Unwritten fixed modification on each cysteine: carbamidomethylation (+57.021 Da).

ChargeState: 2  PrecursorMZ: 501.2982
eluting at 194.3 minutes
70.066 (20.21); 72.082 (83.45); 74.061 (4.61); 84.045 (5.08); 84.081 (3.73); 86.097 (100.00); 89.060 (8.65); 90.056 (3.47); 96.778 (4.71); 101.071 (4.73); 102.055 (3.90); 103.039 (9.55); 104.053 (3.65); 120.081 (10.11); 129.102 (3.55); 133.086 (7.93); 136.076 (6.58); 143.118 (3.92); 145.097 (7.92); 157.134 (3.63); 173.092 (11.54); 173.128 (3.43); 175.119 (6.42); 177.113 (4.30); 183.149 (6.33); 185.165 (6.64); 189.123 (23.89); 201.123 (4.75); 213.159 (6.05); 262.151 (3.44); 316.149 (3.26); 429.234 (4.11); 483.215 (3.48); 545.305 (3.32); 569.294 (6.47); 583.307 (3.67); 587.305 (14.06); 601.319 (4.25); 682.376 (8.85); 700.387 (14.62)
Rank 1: TAVSDLILVA
Conf.: 99%
Modifications: none; Formula: C45H80N10O15; Monoisotopic mass: 1000.5805 Da; Precursor error: +1.4 ppm; Cleavages seen: 5 of 9; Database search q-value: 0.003; Specificity: one end was not made by the enzyme; Stretches of unproven order: T1-A2, V3-L6
Labelled peaks:
imm(V)	72.082
a1	74.061
imm(L/I)	86.097
y1	90.056
a2	145.097
b2	173.092
int LV-CO	185.165
y2	189.123
int LV	213.159
int SDL	316.149
int SDLI	429.234
b6-H2O	569.294
b6	587.305
b7-H2O	682.376
b7	700.387

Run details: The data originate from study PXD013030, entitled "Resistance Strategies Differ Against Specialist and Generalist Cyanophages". Proteolysis: trypsin. Recorded with HCD fragmentation (instrument: Q Exactive).